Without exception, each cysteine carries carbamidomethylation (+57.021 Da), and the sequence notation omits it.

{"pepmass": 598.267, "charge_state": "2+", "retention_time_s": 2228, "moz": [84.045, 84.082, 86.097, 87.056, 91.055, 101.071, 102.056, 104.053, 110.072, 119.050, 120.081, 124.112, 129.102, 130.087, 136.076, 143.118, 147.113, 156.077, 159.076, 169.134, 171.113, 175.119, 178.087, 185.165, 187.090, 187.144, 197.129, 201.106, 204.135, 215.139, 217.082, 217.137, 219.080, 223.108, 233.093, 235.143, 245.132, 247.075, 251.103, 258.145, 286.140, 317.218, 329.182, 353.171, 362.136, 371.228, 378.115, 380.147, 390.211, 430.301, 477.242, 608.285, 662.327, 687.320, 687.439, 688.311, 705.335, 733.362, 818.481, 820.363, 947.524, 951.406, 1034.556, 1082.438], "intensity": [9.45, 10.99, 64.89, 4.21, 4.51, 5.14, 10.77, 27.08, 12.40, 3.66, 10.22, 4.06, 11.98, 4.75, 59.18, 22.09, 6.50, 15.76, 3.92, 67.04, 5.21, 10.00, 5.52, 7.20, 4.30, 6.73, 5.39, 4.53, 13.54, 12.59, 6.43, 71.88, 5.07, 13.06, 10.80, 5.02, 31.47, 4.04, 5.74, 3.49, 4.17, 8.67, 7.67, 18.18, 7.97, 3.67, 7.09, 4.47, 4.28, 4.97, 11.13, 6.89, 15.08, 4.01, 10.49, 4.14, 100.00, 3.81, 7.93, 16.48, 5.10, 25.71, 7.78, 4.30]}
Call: LMMDPMSGASR [99%]
Modifications: none
Molecular formula: C47H82N14O16S3
Monoisotopic mass: 1194.5195 Da
Explained intensity: 48%
Bonds covered: 8 of 10
Peaks accounted for: {"immonium L/I": 86.10, "immonium M": 104.05, "int. AS": 159.08, "y1": 175.12, "a2": 217.14, "int. MS": 219.08, "b2": 245.13, "int. MD": 247.08, "y7++": 353.17, "int. MMD": 378.12, "y4": 390.21, "y5": 477.24, "y6": 608.29, "y7-H2O": 687.32, "y7-NH3": 688.31, "y7": 705.34, "y8": 820.36, "y9": 951.41, "y10": 1082.44}

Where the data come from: Enzyme used for proteolysis: trypsin. Fragmentation method: HCD.